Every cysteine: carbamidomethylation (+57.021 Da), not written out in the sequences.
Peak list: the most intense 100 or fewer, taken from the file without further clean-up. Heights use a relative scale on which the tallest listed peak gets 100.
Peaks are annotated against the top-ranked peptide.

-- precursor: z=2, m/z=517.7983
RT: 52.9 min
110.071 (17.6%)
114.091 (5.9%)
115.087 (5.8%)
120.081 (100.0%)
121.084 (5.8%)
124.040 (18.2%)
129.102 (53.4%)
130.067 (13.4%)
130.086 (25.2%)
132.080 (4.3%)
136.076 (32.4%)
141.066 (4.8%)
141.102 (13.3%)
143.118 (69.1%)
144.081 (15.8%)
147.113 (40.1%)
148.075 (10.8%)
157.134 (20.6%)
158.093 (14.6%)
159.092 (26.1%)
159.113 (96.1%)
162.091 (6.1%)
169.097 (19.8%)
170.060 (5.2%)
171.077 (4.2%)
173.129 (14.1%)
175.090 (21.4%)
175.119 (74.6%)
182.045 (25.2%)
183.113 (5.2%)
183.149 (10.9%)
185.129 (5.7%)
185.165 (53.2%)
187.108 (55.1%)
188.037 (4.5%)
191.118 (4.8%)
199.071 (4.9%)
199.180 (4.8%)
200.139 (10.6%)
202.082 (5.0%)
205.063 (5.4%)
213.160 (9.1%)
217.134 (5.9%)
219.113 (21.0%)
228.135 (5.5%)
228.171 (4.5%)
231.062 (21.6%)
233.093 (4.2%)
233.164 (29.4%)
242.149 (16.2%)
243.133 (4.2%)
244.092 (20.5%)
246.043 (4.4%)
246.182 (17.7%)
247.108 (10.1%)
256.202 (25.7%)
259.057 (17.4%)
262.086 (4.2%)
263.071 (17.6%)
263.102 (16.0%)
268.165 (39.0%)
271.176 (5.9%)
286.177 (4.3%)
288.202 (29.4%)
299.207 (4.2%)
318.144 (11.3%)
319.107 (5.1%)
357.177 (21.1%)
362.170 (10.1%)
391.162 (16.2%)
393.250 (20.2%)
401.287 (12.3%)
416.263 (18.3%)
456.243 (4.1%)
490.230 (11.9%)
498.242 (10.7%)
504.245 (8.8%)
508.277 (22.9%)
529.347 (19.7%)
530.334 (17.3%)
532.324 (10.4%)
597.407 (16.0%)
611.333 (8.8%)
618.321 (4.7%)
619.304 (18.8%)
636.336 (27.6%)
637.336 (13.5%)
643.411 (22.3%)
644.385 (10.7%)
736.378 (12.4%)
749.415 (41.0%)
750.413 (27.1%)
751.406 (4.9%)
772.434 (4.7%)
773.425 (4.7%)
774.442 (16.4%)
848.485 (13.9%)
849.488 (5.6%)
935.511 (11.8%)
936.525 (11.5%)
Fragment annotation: 120.081 is imm(F) | 121.084 is imm(F) 13C | 129.102 is y1-H2O | 130.086 is y1-NH3 | 147.113 is y1 | 159.113 is a2 | 169.097 is b2-H2O | 187.108 is b2 | 228.171 is y2-H2O | 246.182 is y2 | 268.165 is b3-H2O | 286.177 is b3 | 357.177 is internal IQD | 362.170 is internal DFV | 391.162 is internal QDF | 393.250 is y3 | 456.243 is internal VIQD | 490.230 is internal QDFV | 504.245 is internal IQDF | 508.277 is y4 | 618.321 is y5-H2O | 619.304 is y5-NH3 | 636.336 is y5 | 637.336 is y5 13C | 749.415 is y6 | 750.413 is y6 13C | 848.485 is y7 | 849.488 is y7 13C
Suggested sequence: VSVIQDFVK
Confidence: 99%
Monoisotopic mass: 1033.5808 Da
Share of listed intensity explained: 41%
Observed mass: 1033.582 Da
Order taken from the database: V1-S2

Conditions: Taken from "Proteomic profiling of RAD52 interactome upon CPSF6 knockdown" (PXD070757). The sample is from Homo sapiens. Recorded for this sample: strain: HEK293T; material: cells; treatment: RAD52-FLAG bait; extract: anti-FLAG immunoprecipitation. The proteins underwent trypsin digestion. Fragment spectra were generated by HCD and measured on Q Exactive.